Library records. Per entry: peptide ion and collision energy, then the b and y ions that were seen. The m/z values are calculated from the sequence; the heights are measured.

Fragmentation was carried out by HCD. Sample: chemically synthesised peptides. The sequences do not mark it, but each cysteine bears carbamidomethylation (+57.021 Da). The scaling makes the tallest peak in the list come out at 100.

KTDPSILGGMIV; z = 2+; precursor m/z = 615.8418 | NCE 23
118.086 : 6 "y1" / 231.170 : 22 "y2" / 345.177 : 5 "b3" / 435.240 : 7 "b9^2+" / 500.760 : 19 "b10^2+" / 557.302 : 32 "b11^2+" / 589.338 : 9 "y6" / 642.346 : 13 "b6"
755.430 : 17 "b7" / 869.473 : 24 "b9" / 1000.513 : 100 "b10" / 1001.534 : 32 "y10" / 1113.597 : 19 "b11"

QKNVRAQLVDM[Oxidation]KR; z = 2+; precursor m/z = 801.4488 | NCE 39
175.119 : 100 "y1" / 257.161 : 5 "b2" / 303.214 : 21 "y2" / 371.204 : 11 "b3" / 450.249 : 17 "y3" / 453.247 : 6 "y7^2+" / 626.373 : 10 "b5" / 697.410 : 6 "b6"
825.469 : 7 "b7" / 938.553 : 6 "b8" / 1037.621 : 14 "b9" / 1152.648 : 85 "b10"

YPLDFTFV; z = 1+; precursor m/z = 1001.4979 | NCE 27
261.123 : 36 "b2" / 265.155 : 12 "y2" / 366.202 : 6 "y3" / 374.207 : 22 "b3" / 489.234 : 100 "b4" / 636.303 : 59 "b5" / 737.350 : 55 "b6" / 838.435 : 34 "y7"
884.419 : 29 "b7"

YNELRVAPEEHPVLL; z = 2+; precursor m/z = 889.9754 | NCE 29
245.186 : 15 "y2" / 278.114 : 2 "b2" / 441.307 : 45 "y4" / 578.366 : 4 "y5" / 669.826 : 99 "b11^2+" / 676.341 : 4 "b5" / 718.352 : 43 "b12^2+" / 767.886 : 100 "b13^2+"
775.410 : 4 "b6" / 824.428 : 81 "b14^2+" / 846.447 : 21 "b7" / 933.504 : 8 "y8" / 1072.542 : 20 "b9" / 1201.585 : 55 "b10" / 1338.644 : 90 "b11"

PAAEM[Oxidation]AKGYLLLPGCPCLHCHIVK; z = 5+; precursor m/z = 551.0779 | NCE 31
147.113 : 14 "y1" / 169.097 : 9 "b2" / 240.134 : 7 "b3" / 246.181 : 11 "y2" / 359.265 : 2 "y3" / 369.177 : 5 "b4" / 397.211 : 2 "y6^2+" / 468.218 : 11 "b9^2+"
493.234 : 54 "y12^3+" / 496.324 : 3 "y4" / 516.212 : 7 "b5" / 524.760 : 40 "b10^2+" / 530.928 : 2 "y13^3+" / 533.768 : 5 "y8^2+" / 581.302 : 31 "b11^2+" / 582.294 : 29 "y9^2+"
587.249 : 9 "b6" / 656.355 : 8 "y5" / 662.310 : 10 "y10^2+" / 690.820 : 18 "y11^2+" / 715.344 : 8 "b7" / 739.347 : 100 "y12^2+" / 793.414 : 8 "y6" / 795.889 : 4 "y13^2+"
906.498 : 3 "y7" / 935.429 : 4 "b9" / 1048.510 : 7 "b19^2+" / 1048.513 : 7 "b10" / 1161.597 : 2 "b11" / 1163.581 : 11 "y9"

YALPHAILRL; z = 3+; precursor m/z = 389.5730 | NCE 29
132.102 : 1 "y1" / 288.203 : 3 "y2" / 291.655 : 2 "b5^2+" / 361.737 : 67 "y6^2+" / 401.287 : 5 "y3" / 410.264 : 100 "y7^2+" / 445.245 : 1 "b4" / 466.806 : 7 "y8^2+"
502.324 : 11 "y9^2+" / 514.371 : 15 "y4" / 585.408 : 51 "y5" / 722.467 : 18 "y6" / 819.520 : 18 "y7"